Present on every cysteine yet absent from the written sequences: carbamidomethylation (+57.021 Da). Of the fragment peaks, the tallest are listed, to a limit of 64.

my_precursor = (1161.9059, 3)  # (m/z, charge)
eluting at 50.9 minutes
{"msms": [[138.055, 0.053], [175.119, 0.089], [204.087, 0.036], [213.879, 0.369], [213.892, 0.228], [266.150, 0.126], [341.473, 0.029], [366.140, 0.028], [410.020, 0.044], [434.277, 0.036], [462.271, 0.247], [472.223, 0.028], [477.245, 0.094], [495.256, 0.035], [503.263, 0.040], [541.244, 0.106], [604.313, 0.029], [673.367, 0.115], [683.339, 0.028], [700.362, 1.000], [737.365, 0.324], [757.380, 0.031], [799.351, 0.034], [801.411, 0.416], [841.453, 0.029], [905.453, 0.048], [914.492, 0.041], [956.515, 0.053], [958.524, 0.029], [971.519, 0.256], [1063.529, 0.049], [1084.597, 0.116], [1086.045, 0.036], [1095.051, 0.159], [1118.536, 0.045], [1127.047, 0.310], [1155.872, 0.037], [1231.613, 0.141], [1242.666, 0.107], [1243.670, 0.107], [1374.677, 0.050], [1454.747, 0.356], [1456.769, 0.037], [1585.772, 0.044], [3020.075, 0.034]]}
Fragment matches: 175.119 -> y1 +R | 700.362 -> y6 | 801.411 -> y7 +T | 914.492 -> y8 +L | 971.519 -> y9 +G | 1084.597 -> y10 +L | 1242.666 -> y12 +GT | 1454.747 -> y14 +PD | 1127.047 -> y22^2+ | 541.244 -> b6 | 737.365 -> b8 +PV | 905.453 -> b10 +PA | 1063.529 -> b12 +GT | 1231.613 -> b14 +PA | 683.339 -> y6-NH3 | 1095.051 -> y22-CH4SO^2+ | 1118.536 -> y22-NH3^2+ | 477.245 -> b6-CH4SO | 673.367 -> b8-CH4SO | 841.453 -> b10-CH4SO | 266.150 -> int(PPA) | 462.271 -> int(PPAPV) | 495.256 -> int(PAGTPA) | 1243.670 -> y12 M+1
Call: GAM(+15.99)PPAPVPAGTPAPPGPATM(+15.99)MPDGTLGLTPPTTER
Confidence in the match: 80%
Not ruled out: GAM(+15.99)PPAPVPAGTPAPPGPATMM(+15.99)PDGTLGLTPPTTER, 10%
Localization is not certain.
Measured neutral mass: 3482.696 Da

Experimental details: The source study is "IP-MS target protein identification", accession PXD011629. Sample details: material: SDS-PAGE gel band of immunoprecipitate; treatment: immunoprecipitation with monoclonal antibody; extract: antibody pull-down, in-gel digest. Digestion of the proteins employed trypsin. The fragmentation method was HCD.